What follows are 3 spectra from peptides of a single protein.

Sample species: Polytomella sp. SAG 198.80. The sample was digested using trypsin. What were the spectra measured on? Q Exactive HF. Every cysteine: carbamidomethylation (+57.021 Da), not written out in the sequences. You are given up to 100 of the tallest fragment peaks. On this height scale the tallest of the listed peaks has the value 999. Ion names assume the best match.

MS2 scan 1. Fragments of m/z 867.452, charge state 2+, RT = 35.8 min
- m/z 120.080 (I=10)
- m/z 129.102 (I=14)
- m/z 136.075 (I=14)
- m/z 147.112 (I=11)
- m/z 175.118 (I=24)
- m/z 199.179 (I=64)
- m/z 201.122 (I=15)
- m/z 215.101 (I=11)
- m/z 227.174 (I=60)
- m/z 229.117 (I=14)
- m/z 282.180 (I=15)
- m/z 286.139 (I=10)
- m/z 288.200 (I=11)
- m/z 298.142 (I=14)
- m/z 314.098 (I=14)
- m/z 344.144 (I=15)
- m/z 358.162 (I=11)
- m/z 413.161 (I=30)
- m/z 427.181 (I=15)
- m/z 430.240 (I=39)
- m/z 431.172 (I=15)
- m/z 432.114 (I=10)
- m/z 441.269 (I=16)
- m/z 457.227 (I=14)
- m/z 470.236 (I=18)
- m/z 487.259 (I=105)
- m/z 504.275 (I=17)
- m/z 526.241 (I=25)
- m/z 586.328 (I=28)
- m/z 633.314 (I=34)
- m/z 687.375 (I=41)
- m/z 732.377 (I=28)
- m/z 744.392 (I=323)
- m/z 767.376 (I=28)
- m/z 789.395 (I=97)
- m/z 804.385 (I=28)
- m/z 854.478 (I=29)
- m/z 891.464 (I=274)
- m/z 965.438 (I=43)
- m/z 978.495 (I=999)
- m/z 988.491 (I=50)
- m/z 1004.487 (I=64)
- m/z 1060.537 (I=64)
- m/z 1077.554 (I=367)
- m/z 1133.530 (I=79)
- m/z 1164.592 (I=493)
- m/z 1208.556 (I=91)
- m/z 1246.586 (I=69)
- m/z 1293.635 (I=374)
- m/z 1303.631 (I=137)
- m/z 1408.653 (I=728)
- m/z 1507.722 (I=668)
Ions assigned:
y1 175.12
y4 430.24
y5 487.26
y6 586.33
y7 687.38
y8 744.39
y9 891.46
y10 978.50
y11 1077.55
y12 1164.59
y13 1293.64
y14 1408.65
y15 1507.72
b2 227.17
b4 441.27
y5-NH3 470.24
y11-NH3 1060.54
a2 199.18
int TV 201.12
int VD 215.10
int VDE 344.14
int VDES 431.17
int IVDE 457.23
imm(F) 120.08
Matches: {"LIVDESVSFGTVGPTGR": 0.99}

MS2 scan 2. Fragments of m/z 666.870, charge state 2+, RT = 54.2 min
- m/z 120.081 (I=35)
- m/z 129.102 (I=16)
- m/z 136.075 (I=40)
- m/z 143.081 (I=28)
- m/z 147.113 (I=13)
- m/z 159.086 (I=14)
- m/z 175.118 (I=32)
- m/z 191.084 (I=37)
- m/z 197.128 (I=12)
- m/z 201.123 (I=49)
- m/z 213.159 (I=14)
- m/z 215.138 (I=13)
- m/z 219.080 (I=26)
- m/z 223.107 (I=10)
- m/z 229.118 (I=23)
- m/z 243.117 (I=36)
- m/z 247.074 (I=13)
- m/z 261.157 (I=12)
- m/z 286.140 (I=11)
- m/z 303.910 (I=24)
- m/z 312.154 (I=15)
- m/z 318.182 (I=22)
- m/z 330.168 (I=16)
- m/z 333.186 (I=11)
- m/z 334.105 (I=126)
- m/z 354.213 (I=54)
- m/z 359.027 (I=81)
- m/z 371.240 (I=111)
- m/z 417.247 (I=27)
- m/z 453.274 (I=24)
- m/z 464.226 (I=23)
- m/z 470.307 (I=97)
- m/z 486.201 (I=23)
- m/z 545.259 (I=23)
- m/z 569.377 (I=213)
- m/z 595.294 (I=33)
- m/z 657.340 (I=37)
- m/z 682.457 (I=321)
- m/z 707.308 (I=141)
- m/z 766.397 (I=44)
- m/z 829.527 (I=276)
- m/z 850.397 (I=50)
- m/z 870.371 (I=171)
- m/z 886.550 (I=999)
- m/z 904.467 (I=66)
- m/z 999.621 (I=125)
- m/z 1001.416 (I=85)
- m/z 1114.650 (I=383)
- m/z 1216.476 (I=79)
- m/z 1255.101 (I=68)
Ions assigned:
y1 175.12
y3 371.24
y4 470.31
y5 569.38
y6 682.46
y7 829.53
y8 886.55
y10 1114.65
b2 219.08
b3 334.11
y3-NH3 354.21
b5-H2O 486.20
a2 191.08
int VP 197.13
int LV 213.16
int MD 247.07
int FL 261.16
int DLG 286.14
int LGF 318.18
int GFLV 417.25
imm(F) 120.08
Matches: {"SMDLGFLVVPVR": 0.99}
Probable co-eluting peptide: DLTLNGAVSQMYNEMASR [z=3] - b2 229.12, b3 330.17, y3 333.19, y4 464.23, y6 707.31, y7 870.37, y8 1001.42

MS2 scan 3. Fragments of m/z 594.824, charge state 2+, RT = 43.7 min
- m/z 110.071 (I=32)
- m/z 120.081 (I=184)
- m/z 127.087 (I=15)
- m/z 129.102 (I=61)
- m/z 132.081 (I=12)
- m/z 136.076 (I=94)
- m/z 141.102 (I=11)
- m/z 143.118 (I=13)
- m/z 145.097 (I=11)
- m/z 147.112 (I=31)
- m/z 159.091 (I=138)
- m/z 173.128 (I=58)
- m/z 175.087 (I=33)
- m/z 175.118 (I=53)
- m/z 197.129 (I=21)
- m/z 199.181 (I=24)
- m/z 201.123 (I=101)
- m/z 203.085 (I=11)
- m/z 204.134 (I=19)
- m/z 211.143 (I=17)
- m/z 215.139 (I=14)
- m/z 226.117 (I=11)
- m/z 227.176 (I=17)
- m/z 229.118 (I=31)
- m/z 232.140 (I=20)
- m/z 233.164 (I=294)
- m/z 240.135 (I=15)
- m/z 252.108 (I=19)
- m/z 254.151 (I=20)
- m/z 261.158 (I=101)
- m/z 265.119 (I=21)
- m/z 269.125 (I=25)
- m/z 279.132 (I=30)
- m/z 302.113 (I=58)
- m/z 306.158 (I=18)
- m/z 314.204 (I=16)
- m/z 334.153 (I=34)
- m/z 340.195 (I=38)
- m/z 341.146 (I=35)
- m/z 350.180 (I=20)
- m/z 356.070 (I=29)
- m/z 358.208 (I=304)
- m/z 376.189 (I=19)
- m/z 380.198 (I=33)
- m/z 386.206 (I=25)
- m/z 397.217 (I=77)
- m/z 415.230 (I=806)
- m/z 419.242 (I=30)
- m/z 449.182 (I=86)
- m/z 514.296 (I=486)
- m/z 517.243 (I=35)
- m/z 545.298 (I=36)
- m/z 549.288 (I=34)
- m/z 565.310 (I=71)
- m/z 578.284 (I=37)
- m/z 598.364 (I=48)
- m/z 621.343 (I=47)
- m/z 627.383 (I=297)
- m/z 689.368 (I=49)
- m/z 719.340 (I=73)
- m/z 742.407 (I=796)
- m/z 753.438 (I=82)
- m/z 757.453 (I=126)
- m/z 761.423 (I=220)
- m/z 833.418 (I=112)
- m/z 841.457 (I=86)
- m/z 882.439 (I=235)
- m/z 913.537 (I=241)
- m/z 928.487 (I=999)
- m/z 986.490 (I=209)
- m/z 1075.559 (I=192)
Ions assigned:
y1 147.11
y2 204.13
y4 358.21
y5 415.23
y6 514.30
y7 627.38
y8 742.41
y10 1075.56
b2 261.16
b8 928.49
y1-H2O 129.10
y4-H2O 340.20
a2 233.16
a3 419.24
int DI-CO 201.12
int DI 229.12
int VGP 254.15
int GPGG 269.13
int WD 302.11
int FW-CO 306.16
int FW 334.15
int FWD 449.18
imm(F) 120.08
imm(W) 159.09
Matches: {"IFWDIVGPGGK": 0.99}

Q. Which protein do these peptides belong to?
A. serine C-palmitoyltransferase (PPAR00522_LOCUS22142, A0A7S0VX77, Polytomella parva).

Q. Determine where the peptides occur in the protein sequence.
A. IFWDIVGPGGK (39-49), LIVDESVSFGTVGPTGR (306-322), SMDLGFLVVPVR (569-580).

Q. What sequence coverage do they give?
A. 40 of 628 amino acid residues (6%).